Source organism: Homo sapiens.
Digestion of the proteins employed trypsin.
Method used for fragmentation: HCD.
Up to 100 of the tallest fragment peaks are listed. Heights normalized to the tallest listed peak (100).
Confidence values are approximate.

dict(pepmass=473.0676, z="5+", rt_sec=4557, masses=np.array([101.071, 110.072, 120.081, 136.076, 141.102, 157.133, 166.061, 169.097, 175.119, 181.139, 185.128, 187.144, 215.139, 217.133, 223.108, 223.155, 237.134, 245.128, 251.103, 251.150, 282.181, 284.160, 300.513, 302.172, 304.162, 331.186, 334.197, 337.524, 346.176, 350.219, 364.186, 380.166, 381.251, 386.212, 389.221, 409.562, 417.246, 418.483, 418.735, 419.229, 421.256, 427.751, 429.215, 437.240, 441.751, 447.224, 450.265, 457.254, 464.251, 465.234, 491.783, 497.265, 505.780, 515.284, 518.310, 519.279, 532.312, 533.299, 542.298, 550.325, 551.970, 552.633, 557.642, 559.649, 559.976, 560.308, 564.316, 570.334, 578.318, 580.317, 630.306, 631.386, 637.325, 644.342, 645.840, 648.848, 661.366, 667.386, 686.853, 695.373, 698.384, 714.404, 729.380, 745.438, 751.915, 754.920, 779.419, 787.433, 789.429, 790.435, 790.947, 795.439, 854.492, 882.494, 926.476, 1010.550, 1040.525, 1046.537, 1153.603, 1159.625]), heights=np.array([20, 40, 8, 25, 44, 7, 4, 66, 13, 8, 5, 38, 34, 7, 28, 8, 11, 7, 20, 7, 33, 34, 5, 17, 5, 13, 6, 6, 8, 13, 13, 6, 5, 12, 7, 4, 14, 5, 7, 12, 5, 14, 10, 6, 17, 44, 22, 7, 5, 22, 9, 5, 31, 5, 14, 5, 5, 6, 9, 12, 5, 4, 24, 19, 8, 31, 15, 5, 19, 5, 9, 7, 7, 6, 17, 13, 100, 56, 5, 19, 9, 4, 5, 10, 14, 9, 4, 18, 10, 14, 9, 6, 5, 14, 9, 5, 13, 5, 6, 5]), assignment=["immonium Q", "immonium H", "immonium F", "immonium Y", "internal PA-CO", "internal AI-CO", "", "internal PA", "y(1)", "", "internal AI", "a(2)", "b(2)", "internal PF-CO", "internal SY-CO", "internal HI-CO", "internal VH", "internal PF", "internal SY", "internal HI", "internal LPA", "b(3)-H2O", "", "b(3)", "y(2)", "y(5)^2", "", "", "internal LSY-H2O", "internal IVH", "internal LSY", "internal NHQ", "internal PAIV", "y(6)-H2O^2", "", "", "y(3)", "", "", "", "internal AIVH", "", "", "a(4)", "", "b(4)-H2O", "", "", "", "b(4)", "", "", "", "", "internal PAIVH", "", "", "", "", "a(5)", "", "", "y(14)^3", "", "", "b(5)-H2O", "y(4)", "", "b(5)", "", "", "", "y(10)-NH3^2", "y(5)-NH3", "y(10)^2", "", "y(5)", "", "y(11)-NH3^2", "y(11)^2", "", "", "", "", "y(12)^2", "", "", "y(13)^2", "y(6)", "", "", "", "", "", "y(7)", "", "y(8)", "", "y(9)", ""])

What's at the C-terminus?
That is arginine (R).

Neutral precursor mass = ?
Taking the proton mass 1.00728 off the m/z and then multiplying by 5 gives 2360.302 Da.

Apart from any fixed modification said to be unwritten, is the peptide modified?
Negative.

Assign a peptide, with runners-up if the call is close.
TLSYLLPAIVHINHQPFLER, probability 0.99

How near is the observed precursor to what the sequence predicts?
+0.5 ppm, based on a calculated m/z of 473.0674.

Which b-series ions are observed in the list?
b2, b3, b4 and b5.